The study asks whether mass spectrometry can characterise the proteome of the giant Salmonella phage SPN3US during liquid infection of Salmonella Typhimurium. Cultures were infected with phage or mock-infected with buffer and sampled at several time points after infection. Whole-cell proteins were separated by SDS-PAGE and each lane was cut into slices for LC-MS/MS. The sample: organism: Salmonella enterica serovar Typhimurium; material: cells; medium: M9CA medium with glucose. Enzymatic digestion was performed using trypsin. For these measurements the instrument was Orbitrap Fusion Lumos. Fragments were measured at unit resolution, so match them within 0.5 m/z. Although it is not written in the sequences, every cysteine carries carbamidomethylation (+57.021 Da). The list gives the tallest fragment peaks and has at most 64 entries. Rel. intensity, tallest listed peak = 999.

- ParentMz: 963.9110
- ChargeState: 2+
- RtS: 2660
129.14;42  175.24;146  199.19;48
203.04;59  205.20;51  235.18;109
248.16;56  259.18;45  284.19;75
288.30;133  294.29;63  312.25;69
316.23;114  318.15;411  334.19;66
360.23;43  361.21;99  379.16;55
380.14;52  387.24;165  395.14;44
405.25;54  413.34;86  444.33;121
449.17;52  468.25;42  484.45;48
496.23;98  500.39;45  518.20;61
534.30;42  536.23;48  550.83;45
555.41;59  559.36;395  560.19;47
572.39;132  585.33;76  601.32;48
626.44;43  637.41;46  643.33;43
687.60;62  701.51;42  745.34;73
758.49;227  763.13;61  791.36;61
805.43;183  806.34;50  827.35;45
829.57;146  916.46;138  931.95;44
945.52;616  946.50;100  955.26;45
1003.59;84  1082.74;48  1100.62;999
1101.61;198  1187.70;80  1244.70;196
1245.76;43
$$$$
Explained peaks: y1 +R at 175.24 | y2 +L at 288.30 | y3 +V at 387.24 | y4 +G at 444.33 | y5 +Q at 572.39 | y6 +E at 701.51 | y7 +G at 758.49 | y8 +A at 829.57 | y9 +S at 916.46 | y10 +S at 1003.59 | y11 +P at 1100.62 | y11 2+ at 550.83 | y12 +S at 1187.70 | y13 +G at 1244.70 | y16 2+ +MSM[Oxidation] at 805.43 | b2 +SD at 203.04 | b3 +D at 318.15 | b4 +M at 449.17 | b5 +S at 536.23 | b8 +M[Oxidation]GS at 827.35 | y5-NH3 at 555.41 | b5-H2O at 518.20 | y11 iso1 at 1101.61 | y13 iso1 at 1245.76
Best hit: SDDMSM[Oxidation]GSPSSAGEQGVLR (confidence 0.98)
PTMs: oxidation on M6 | Monoisotopic mass: 1925.8095 Da | Share of listed intensity explained: 54% | Backbone bonds with an ion: 17 of 18 | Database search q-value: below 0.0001 | Neutral mass: 1925.807 Da